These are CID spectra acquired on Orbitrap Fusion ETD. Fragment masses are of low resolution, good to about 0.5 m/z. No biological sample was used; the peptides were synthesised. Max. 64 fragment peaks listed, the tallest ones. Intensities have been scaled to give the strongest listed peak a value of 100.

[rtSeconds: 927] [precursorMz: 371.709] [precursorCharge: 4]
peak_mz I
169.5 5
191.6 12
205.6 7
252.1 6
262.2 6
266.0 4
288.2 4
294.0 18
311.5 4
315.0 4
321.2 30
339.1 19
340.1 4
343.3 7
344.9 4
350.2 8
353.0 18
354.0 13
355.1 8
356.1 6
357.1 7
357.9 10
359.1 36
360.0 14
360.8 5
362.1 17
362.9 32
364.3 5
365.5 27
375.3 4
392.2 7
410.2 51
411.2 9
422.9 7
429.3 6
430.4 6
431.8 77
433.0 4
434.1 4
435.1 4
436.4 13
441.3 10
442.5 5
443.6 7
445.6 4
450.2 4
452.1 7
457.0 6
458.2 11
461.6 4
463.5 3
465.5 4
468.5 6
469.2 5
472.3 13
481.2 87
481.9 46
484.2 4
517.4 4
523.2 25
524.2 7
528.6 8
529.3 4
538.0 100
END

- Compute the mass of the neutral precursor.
  1482.807 Da, found by subtracting 1.00728 from the m/z and multiplying the difference by 4.

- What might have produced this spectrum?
  HNSALVIHKAIHSG
Posterior probability: 0.99

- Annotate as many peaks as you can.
  252.1 b2; 321.2 y9 3+ or b3-H2O; 339.1 b3; 359.1 y10 3+; 410.2 b4; 411.2 b4 13C; 431.8 y8 2+; 481.2 y9 2+; 484.2 y5; 523.2 b5; 524.2 b5 13C; 538.0 y10 2+

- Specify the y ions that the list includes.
  y5, y8, y9 and y10.

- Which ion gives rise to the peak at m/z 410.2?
  The annotation at m/z 410.2 is b4, which stands for the first 4 residues (HNSA), charge 1+.